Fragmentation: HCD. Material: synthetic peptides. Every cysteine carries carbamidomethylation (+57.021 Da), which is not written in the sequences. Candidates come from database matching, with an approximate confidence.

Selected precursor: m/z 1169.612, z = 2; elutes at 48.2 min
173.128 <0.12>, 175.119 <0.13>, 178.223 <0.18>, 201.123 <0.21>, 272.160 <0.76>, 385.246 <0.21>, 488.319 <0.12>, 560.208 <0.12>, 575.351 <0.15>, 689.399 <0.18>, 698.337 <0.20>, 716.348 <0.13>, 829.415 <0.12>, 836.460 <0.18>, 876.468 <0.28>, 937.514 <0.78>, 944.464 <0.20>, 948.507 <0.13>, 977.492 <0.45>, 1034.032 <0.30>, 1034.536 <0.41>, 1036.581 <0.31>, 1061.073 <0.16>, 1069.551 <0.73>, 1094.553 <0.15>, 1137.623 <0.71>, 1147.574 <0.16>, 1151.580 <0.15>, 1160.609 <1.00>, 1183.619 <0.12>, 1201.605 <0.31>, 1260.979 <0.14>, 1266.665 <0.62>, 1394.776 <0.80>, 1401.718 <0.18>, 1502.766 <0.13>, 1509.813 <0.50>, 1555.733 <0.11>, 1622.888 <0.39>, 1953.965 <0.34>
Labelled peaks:
173.128 a2
175.119 y1
201.123 b2
272.160 b3
385.246 b4
488.319 y4
575.351 y5
689.399 y6
698.337 b7-H2O
716.348 b7
829.415 b8
836.460 y7
876.468 y15²⁺
937.514 y8
944.464 b9
977.492 y17²⁺
1034.032 y18²⁺
1034.536 y18²⁺ isotope
1036.581 y9
1069.551 y19²⁺
1137.623 y10
1160.609 parent-H2O²⁺
1201.605 b11
1266.665 y11
1394.776 y12
1401.718 b13
1502.766 b14
1509.813 y13
1622.888 y14
1953.965 y17
Interpretation: SIAISDELDKETVTFNSSLLR
P(correct): 0.99
Formula: C101H168N26O37
Theoretical neutral mass: 2337.2064 Da
Explained intensity: 89%
Observed mass: 2337.209 Da